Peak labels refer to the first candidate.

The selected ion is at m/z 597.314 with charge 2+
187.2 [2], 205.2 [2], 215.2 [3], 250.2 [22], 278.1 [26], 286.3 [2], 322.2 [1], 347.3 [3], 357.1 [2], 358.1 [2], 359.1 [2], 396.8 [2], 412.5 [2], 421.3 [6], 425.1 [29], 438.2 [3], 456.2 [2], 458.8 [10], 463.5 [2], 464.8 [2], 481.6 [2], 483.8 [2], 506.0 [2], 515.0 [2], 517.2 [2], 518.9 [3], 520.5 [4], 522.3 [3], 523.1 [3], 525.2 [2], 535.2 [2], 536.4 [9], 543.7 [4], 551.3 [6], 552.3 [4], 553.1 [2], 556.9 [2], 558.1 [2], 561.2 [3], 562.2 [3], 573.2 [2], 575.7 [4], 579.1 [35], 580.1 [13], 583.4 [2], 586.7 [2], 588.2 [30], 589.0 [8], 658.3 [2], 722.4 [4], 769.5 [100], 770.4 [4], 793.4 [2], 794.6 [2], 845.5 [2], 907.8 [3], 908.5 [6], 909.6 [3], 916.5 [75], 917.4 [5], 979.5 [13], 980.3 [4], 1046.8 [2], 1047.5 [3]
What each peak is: 347.3 (y3), 769.5 (y7), 916.5 (y8), 458.8 (y8^2), 278.1 (b2), 425.1 (b3), 522.3 (b4), 1047.5 (b9), 250.2 (a2), 588.2 (precursor-H2O^2), 770.4 (y7+i), 917.4 (y8+i)
Putative peptide: [+57.0215]-GYFPEPVTVK, low, 60%; alternatively none of these, low, 40%
Observed mass: 1192.613 Da

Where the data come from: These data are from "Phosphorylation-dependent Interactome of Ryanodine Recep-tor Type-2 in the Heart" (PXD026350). Derived from Mus musculus. Sample conditions: material: heart ventricle lysate; treatment: no antibody (beads only). The proteins had been digested by trypsin. Setup: LTQ Orbitrap Discovery, CID. Low-resolution MS/MS; allow 0.5 m/z on fragment masses.